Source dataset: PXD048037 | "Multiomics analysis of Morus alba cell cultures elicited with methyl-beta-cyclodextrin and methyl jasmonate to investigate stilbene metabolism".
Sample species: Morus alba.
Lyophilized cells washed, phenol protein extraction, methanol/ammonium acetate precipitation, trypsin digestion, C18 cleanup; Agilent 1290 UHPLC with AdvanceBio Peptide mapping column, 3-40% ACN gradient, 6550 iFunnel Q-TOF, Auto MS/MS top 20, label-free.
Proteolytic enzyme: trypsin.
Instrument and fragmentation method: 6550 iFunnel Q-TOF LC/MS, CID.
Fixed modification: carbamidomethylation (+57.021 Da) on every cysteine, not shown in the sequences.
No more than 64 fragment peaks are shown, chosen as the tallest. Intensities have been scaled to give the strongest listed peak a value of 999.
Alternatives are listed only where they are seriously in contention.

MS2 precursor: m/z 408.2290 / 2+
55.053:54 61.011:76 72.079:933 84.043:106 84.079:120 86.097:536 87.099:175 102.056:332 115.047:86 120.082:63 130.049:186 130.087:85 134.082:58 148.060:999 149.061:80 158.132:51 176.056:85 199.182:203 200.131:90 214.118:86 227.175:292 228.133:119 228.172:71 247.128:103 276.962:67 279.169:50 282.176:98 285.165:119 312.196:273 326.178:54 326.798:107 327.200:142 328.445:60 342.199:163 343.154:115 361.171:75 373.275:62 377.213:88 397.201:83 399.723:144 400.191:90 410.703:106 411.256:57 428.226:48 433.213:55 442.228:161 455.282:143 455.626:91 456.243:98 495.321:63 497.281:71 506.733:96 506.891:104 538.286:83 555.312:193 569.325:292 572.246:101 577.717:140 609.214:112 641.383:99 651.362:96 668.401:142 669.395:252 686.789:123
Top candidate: ILDINVE 95%
Formula: C36H62N8O13
Calculated mass: 814.4436 Da
Backbone bonds with an ion: 5 of 6
Observed mass: 814.443 Da
Order taken from the database: none
Identified fragments: 72.079 is immonium V | 84.043 is immonium E-H2O | 86.097 is immonium L/I | 102.056 is immonium E | 130.049 is y1-H2O | 148.060 is y1 | 199.182 is a2 | 214.118 is internal NV | 227.175 is b2 | 228.133 is internal IN | 247.128 is y2 | 327.200 is internal INV | 342.199 is b3 | 343.154 is y3-H2O | 361.171 is y3 | 399.723 is precursor-NH3^2 | 442.228 is internal DINV | 455.282 is b4 | 456.243 is y4-H2O | 569.325 is b5 | 572.246 is y5-NH3 | 651.362 is b6-NH3 | 668.401 is b6